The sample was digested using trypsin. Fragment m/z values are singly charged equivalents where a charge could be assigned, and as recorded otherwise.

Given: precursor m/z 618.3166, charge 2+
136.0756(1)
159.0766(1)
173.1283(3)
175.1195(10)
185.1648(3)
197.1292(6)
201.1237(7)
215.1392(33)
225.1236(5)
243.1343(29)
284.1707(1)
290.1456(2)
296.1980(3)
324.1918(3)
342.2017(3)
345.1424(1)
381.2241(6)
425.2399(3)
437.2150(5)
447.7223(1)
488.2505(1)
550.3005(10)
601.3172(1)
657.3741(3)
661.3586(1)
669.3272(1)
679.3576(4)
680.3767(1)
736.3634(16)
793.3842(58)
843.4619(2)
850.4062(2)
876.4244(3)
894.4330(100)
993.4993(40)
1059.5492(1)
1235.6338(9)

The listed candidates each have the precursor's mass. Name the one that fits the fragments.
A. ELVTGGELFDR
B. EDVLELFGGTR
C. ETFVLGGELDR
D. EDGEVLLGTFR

Option A: ELVTGGELFDR. Match counts for b and y ions: 11 for A, 1 for B, 2 for C and 1 for D.

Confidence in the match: 99%
What each peak is: 175.12 [y1]; 290.15 [y2]; 437.22 [y3]; 550.30 [y4]; 736.36 [y6]; 793.38 [y7]; 894.43 [y8]; 447.72 [y8++]; 993.50 [y9]; 243.13 [b2]; 342.20 [b3]; 876.42 [y8-H2O]; 488.25 [y9-H2O++]; 225.12 [b2-H2O]; 324.19 [b3-H2O]; 425.24 [b4-H2O]; 215.14 [a2]; 1235.63 [precursor]; 159.08 [TG internal]; 173.13 [VT-CO internal]; 201.12 [VT internal]; 345.14 [TGGE internal]